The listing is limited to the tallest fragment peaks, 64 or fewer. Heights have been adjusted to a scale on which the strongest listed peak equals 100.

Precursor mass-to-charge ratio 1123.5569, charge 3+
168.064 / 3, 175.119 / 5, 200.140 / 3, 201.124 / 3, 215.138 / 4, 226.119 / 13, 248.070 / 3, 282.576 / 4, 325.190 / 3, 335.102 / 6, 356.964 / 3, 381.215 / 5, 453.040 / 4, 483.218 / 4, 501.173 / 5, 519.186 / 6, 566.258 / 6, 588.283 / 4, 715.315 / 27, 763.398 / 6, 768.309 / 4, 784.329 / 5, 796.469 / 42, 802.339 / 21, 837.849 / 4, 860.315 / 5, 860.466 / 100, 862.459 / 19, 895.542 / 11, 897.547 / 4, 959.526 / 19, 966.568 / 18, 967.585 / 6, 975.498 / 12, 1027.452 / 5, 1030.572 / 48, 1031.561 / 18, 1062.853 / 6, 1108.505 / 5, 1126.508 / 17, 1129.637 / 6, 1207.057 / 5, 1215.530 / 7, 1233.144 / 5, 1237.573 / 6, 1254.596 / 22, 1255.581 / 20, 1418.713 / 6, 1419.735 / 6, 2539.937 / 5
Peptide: SC[Carbamidomethyl]SPSPVSPQVQPQAADTISDSVAVPASLLGM[Oxidation]R (high, 90%)
Mods: carbamidomethylation on C2 and oxidation on M32
Chemical formula: C141H234N40O51S2
Mass error: +3.0 ppm
Matched intensity: 65%
Backbone bonds with an ion: 13 of 32
Peak identities:
y1: 175.119
internal IS: 201.124
internal TI: 215.138
internal PQ: 226.119
b2: 248.070
b3: 335.102
internal PSPV: 381.215
internal PQAAD: 483.218
b5-18: 501.173
b5: 519.186
b7: 715.315
b8-18: 784.329
y8-64: 796.469
b8: 802.339
y8: 860.466
y9: 959.526
y10-64: 966.568
b10: 1027.452
y10: 1030.572
b11-18: 1108.505
b11: 1126.508
y11: 1129.637
y14: 1418.713

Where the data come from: Derived from Homo sapiens. The proteins underwent trypsin digestion. Frag. method: HCD.